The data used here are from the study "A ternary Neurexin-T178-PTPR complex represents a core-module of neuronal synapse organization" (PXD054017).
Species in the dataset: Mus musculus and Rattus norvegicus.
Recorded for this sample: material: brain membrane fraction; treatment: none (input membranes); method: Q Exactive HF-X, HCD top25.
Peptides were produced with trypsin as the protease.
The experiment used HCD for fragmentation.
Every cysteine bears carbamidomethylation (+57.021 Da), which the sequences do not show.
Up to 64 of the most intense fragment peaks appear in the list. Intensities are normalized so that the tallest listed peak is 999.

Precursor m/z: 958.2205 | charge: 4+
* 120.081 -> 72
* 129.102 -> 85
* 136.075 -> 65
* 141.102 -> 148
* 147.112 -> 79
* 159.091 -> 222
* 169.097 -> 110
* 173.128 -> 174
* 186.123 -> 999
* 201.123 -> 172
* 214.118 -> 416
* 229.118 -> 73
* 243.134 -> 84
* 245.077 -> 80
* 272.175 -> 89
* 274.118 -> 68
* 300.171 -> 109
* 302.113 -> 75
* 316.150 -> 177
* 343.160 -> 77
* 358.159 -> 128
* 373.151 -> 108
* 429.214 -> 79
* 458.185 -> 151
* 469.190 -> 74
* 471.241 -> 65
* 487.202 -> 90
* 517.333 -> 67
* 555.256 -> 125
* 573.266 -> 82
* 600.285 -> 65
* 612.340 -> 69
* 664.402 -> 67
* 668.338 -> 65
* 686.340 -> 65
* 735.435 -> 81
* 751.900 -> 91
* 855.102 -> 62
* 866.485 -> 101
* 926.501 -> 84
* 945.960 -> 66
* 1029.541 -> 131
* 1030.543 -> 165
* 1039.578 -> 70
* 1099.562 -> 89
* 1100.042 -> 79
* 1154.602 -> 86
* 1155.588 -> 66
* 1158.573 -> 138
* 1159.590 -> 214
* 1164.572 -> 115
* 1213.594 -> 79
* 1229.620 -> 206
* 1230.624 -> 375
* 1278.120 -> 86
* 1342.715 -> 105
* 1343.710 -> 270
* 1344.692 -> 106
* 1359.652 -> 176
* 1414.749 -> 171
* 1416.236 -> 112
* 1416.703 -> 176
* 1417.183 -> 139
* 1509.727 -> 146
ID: NVEDIELWLYEVEGHLASDDYGKDLT(-18.01)NVQNLQK (very low)
Peaks accounted for:
129.102,y1-H2O
136.075,imm. Y
147.112,y1
159.091,imm. W
186.123,a2
214.118,b2
343.160,b3
358.159,int(EDI)
429.214,int(ELW)
458.185,b4
471.241,int(DIEL)
487.202,int(EDIE)
751.900,y13^2+
926.501,y8
945.960,y17^2+
1039.578,y9
1154.602,y10
1155.588,y10 13C
1213.594,y22^2+
1278.120,y23^2+
1359.652,y24^2+